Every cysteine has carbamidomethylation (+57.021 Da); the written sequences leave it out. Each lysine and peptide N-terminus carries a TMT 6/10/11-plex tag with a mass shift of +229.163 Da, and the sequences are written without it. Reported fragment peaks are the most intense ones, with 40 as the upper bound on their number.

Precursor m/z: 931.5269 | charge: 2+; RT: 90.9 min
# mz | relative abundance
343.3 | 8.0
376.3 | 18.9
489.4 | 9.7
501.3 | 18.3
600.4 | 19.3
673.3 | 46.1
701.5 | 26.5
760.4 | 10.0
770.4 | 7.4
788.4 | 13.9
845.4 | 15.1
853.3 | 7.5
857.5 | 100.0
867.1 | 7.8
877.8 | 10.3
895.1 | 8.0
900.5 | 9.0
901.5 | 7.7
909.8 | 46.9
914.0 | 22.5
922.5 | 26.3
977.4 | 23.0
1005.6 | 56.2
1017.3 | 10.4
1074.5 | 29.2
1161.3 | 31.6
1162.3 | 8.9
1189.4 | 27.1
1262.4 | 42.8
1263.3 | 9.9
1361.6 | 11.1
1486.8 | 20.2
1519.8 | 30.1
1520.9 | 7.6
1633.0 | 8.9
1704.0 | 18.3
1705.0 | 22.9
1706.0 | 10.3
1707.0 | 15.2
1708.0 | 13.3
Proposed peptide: IGTVTSGCPSPSLK (99%)
PTMs: only the fixed ones
Chemical formula: C75[13C]8H142N18[15N]2O25S
Calculated mass: 1861.0385 Da
Precursor error: +0.4 ppm
Source protein: Aminomethyltransferase, mitochondrial (AMT, P48728)
Location: 344-357
Protein's organism: Homo sapiens
Order not shown by the fragments: G2-T3, P9-S10, P11-S12
Ions assigned: 343.3: b(1), 376.3: y(1), 489.4: y(2), 501.3: b(3), 600.4: b(4), 673.3: y(4), 701.5: b(5), 760.4: y(5) or a(6), 770.4: b(6)-H2O, 788.4: b(6), 845.4: b(7), 857.5: y(6), 922.5: parent-H2O^2, 977.4: a(8), 1005.6: b(8), 1017.3: y(7), 1074.5: y(8), 1161.3: y(9), 1162.3: y(9)+i, 1189.4: b(10), 1262.4: y(10), 1263.3: y(10)+i, 1361.6: y(11), 1486.8: b(13), 1519.8: y(13), 1520.9: y(13)+i

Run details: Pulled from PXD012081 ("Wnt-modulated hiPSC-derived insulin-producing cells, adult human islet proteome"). Organism(s): Homo sapiens. Experimental condition: run type: fraction series; material: hiPSC-derived pancreatic endocrine cells and adult pancreatic islets (mixed in TMT pool); extract: basic pH reversed-phase peptide fraction. Proteins were cut into peptides with trypsin. Instrument: Orbitrap Fusion, CID. Fragment tolerance: 0.5 m/z.